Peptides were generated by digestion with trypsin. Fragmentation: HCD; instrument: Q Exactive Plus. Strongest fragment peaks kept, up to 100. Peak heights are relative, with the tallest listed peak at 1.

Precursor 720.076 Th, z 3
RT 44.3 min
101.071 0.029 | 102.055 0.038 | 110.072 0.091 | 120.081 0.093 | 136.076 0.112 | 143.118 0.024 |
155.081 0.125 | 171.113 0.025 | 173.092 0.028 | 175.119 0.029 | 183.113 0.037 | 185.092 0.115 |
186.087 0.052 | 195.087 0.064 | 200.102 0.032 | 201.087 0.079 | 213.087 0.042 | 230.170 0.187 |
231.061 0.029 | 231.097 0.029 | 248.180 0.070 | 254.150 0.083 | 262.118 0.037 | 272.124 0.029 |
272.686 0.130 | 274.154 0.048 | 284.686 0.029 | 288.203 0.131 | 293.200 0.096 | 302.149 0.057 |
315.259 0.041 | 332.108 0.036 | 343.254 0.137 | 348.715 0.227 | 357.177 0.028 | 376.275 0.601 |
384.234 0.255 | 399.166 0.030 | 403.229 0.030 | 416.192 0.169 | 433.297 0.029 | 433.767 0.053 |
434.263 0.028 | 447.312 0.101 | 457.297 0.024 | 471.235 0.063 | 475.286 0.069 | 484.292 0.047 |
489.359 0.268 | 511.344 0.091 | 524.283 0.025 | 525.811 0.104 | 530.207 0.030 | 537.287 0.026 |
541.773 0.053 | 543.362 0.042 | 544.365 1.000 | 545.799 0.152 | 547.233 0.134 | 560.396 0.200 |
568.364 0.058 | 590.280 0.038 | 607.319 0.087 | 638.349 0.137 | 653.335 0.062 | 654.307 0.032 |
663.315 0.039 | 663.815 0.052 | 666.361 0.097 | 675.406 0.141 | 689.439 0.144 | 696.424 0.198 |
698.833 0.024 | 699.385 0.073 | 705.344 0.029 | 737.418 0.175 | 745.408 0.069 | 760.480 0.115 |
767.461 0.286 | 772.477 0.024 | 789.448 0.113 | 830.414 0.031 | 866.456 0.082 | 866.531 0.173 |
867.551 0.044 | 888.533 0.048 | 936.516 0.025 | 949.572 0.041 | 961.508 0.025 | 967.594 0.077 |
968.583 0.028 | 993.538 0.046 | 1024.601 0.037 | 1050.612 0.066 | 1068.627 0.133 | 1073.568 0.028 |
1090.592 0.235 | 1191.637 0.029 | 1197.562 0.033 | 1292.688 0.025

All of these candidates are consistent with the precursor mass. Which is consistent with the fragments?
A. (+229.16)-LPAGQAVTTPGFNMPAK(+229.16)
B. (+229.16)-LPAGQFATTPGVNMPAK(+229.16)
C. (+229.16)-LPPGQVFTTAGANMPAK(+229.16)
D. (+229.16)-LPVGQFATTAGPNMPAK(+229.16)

Option A: (+229.16)-LPAGQAVTTPGFNMPAK(+229.16). Matches (b and y ions) = 19 for A, 11 for B, 8 for C and 7 for D.

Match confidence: very strong
Matched peaks: {"Imm-Q": 101.071, "Imm-F": 120.081, "int(AV-CO)": 143.118, "int(PG)": 155.081, "int(AV)": 171.113, "int(GQ)": 186.087, "int(QA)": 200.102, "intact tag": 230.170, "int(FN)": 262.118, "y3^2": 272.686, "int(PGF)": 302.149, "a1": 315.259, "b1": 343.254, "int(TTPG)": 357.177, "y1": 376.275, "int(PGFN)": 416.192, "y2": 447.312, "b3": 511.344, "int(PAGQAV)": 524.283, "y8-NH3^2": 537.287, "y3": 544.365, "y8^2": 545.799, "int(PGFNM)": 547.233, "b4": 568.364, "y4": 675.406, "b5": 696.424, "b6": 767.461, "y5": 789.448, "b7": 866.531, "y6": 936.516, "b8-H2O": 949.572, "y7": 993.538, "b9-H2O": 1050.612, "b9": 1068.627, "y8-NH3": 1073.568, "y8": 1090.592, "y9": 1191.637, "y10": 1292.688}